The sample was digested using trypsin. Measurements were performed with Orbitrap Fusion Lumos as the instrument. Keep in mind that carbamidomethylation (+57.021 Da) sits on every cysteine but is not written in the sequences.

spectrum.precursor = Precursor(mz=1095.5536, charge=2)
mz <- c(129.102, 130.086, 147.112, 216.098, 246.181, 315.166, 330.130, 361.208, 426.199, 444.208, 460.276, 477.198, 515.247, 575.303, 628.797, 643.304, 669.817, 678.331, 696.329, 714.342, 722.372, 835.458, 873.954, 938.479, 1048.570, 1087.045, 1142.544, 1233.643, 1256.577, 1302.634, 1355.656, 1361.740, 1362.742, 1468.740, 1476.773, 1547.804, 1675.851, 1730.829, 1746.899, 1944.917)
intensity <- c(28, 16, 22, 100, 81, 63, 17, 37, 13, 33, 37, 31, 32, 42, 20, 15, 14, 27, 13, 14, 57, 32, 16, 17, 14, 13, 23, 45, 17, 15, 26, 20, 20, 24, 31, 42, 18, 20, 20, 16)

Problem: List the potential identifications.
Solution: SQVEAQADKGQNVIFDVDVK (confident, 99%)

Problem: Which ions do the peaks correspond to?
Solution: 129.102 [y1-H2O], 130.086 [y1-NH3], 147.112 [y1], 216.098 [b2], 246.181 [y2], 315.166 [b3], 330.130 [internal DVD], 361.208 [y3], 426.199 [b4-H2O], 444.208 [b4], 460.276 [y4], 477.198 [internal FDVD], 515.247 [b5], 575.303 [y5], 628.797 [b12 2+], 643.304 [b6], 669.817 [b13-NH3 2+], 678.331 [b13 2+], 696.329 [b7-H2O], 714.342 [b7], 722.372 [y6], 835.458 [y7], 873.954 [y16 2+], 938.479 [y17 2+], 1048.570 [y9], 1087.045 [parent-NH3 2+], 1142.544 [b11], 1233.643 [y11], 1256.577 [b12], 1355.656 [b13], 1361.740 [y12], 1362.742 [y12 iso1], 1468.740 [b14], 1476.773 [y13], 1547.804 [y14], 1675.851 [y15], 1730.829 [b16], 1746.899 [y16], 1944.917 [b18]

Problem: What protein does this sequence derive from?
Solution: Guanylate kinase (gmk, A0A2M8TNA7), residues 87 to 106.